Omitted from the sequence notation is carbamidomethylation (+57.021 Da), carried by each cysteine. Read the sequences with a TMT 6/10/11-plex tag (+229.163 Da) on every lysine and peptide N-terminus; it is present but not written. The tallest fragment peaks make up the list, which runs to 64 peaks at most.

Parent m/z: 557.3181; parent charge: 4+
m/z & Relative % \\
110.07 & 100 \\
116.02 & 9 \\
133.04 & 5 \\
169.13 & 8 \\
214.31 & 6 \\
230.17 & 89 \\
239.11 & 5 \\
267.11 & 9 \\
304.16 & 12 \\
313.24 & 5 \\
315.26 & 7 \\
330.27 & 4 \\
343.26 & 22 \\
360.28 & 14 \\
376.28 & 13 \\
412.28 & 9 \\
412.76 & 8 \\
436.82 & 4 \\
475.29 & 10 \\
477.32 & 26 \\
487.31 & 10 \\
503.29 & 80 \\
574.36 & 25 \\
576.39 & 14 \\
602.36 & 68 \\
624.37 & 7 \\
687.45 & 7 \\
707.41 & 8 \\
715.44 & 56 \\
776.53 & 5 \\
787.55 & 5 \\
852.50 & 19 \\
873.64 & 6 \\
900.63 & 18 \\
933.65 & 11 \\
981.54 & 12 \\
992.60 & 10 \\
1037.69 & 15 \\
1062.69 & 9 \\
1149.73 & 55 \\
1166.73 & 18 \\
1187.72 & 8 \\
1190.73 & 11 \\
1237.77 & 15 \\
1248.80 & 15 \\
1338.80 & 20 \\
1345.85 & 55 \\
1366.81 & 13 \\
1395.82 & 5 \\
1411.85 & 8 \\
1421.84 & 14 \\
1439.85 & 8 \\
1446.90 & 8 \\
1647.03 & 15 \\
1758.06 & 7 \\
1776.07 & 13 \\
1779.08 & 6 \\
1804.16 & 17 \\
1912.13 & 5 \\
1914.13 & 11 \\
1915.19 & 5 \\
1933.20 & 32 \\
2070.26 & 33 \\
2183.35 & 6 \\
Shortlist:
* LKSLHEAELLQSDER (firm, 99%)
Modifications: only the fixed ones; Elemental formula: C91[13C]8H166N24[15N]2O31; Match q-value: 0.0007; Organism: Homo sapiens; Neutral mass: 2225.243 Da
Matched peaks: 304.16 (y(2)), 343.26 (b(1)), 787.55 (b(3)), 900.63 (b(4)), 1037.69 (b(5)), 1166.73 (b(6)), 1237.77 (b(7)), 1366.81 (b(8)), 315.26 (a(1)), 110.07 (imm(H)), 230.17 (intact tag)

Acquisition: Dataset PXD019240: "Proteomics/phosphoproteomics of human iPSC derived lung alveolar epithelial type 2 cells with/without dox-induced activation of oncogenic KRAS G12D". Taxon: Homo sapiens. Sample conditions: strain: iPSC line with NKX2-1 GFP and SFTPC tdTomato reporters; material: iPSC-derived alveolar epithelial type 2 cells; genotype: doxycycline-inducible KRAS G12D in AAVS1; extract: whole proteome; tmt mix: doxycycline vs vehicle. The protease here was trypsin. Instrument for these spectra: Q Exactive HF-X. Note that fragments of known charge are reported as if singly charged.